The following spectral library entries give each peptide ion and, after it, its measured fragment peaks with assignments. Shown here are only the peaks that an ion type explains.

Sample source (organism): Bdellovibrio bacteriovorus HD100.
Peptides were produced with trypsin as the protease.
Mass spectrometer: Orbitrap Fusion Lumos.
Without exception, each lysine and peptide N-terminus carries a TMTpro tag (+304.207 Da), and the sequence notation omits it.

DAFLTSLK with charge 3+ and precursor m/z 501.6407
120.081 18 imm. F
173.128 6 internal SL-CO
201.123 1 internal SL
282.706 2 y2 2+
305.214 4 intact tag
420.241 15 b1
451.320 77 y1
463.282 6 a2
491.278 53 b2
564.404 24 y2
610.352 18 a3
638.346 100 b3
651.436 20 y3
723.439 5 a4
734.474 1 y4-H2O
751.430 19 b4
752.491 4 y4
834.466 5 b5-H2O
852.477 2 b5
921.500 5 b6-H2O
Certainty: 99%

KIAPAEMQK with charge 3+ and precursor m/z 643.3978
298.139 8 internal PAE
305.214 30 intact tag
369.262 39 b1 2+
425.804 57 b2 2+
451.320 79 y1
461.323 100 b3 2+
545.367 20 b5 2+
562.353 12 y2-NH3
579.381 33 y2
609.888 45 b6 2+
675.407 16 b7 2+
710.418 39 y3
737.516 26 b1
739.438 12 b8 2+
839.461 21 y4
910.496 15 y5
921.636 29 b3
1007.550 89 y6
1078.586 35 y7
1089.720 5 b5
1191.666 18 y8
1218.764 11 b6
1349.806 7 b7
1477.871 4 b8
Certainty: 99%

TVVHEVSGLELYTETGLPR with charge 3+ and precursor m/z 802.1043
110.071 24 imm. H
239.113 3 internal HE-CO
249.097 3 internal HE-H2O
255.145 5 y2-NH3
267.108 5 internal HE
272.171 8 y2
305.213 4 intact tag
366.177 4 internal VHE
371.232 72 b4 2+
373.170 2 internal EVSG
435.753 100 b5 2+
442.275 5 y4
477.333 4 a2
485.287 32 b6 2+
505.329 24 b2
519.799 12 b7-H2O 2+
528.803 12 b7 2+
543.323 11 y5
548.306 22 b8-H2O 2+
557.313 35 b8 2+
604.397 79 b3
613.853 11 b9 2+
672.368 6 y6
678.374 23 b10 2+
713.464 4 a4
734.922 5 b11 2+
741.457 8 b4
773.414 22 y7
870.501 7 b5
936.475 33 y8
1049.556 30 y9
1160.588 4 y10-H2O
1178.601 26 y10
1291.688 6 y11
1348.703 22 y12
1417.732 4 y13-H2O
1435.738 33 y13
1534.806 16 y14
1663.848 6 y15
Certainty: 99%

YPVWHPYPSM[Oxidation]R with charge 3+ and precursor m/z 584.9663
110.071 38 imm. H
305.214 12 intact tag
383.206 2 internal PVW
383.680 3 y6 2+
440.282 5 a1
442.240 17 y4-CH4SO
452.209 3 y7 2+
468.277 46 b1
494.269 3 b5 2+
506.238 11 y4
563.634 4 prec-CH4SO 3+
565.328 6 b2
605.299 6 y5-CH4SO
636.404 11 a3
664.398 55 b3
702.355 100 y6-CH4SO
766.352 29 y6
822.482 16 a4
839.409 11 y7-CH4SO
850.477 21 b4
903.408 2 y7
1221.611 6 y10-CH4SO
Certainty: 99%

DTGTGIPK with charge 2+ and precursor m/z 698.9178
305.215 9 intact tag
420.241 21 b1
451.320 8 y1
493.294 1 a2
521.290 4 b2
548.373 100 y2
578.312 4 b3
651.365 2 a4
661.456 4 y3
679.360 8 b4
689.915 5 prec-H2O 2+
718.369 2 b5-H2O
718.480 7 y4
736.380 34 b5
819.526 3 y5
821.471 18 a6
831.458 5 b6-H2O
849.463 63 b6
876.551 3 y6
977.597 8 y7
Certainty: 99%